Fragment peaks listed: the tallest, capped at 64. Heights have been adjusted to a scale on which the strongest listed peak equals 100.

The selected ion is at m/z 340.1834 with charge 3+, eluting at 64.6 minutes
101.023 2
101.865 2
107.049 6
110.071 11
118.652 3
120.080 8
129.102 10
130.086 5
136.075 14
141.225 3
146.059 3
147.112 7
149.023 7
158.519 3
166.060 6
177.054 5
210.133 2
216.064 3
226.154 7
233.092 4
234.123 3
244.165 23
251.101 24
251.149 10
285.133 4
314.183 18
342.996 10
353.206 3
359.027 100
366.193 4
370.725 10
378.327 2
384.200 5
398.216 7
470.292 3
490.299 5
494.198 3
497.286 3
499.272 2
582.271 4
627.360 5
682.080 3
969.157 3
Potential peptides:
  DYLHFVPK | secure
Molecular formula: C50H71N11O12
Mass error: +0.0 ppm
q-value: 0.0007
Identified fragments:
101.023 2 ?
101.865 2 ?
107.049 6 ?
110.071 11 imm H
118.652 3 ?
120.080 8 imm F
129.102 10 y1-H2O
130.086 5 y1-NH3
136.075 14 imm Y
141.225 3 ?
146.059 3 ?
147.112 7 y1
149.023 7 ?
158.519 3 ?
166.060 6 ?
177.054 5 ?
210.133 2 ?
216.064 3 ?
226.154 7 y2-H2O
233.092 4 ?
234.123 3 ?
244.165 23 y2
251.101 24 a2
251.149 10 ?
285.133 4 ?
314.183 18 y5(2+)
342.996 10 ?
353.206 3 ?
359.027 100 ?
366.193 4 ?
370.725 10 y6(2+)
378.327 2 ?
384.200 5 internal HFV
398.216 7 internal LHF
470.292 3 ?
490.299 5 y4
494.198 3 ?
497.286 3 internal LHFV
499.272 2 ?
582.271 4 ?
627.360 5 y5
682.080 3 ?
969.157 3 ?

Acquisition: Sampled organism(s): Marchantia polymorpha. Sample details: run type: fraction series; material: thallus with rhizoids; pooled conditions: Tak-1, Tak-2, Mpfer-1, Mpmri-1; extract: strong cation exchange fractionation; fraction: SCX fraction 7. Peptides were generated by digestion with trypsin. Acquisition details: instrument Q Exactive Plus, fragmentation HCD.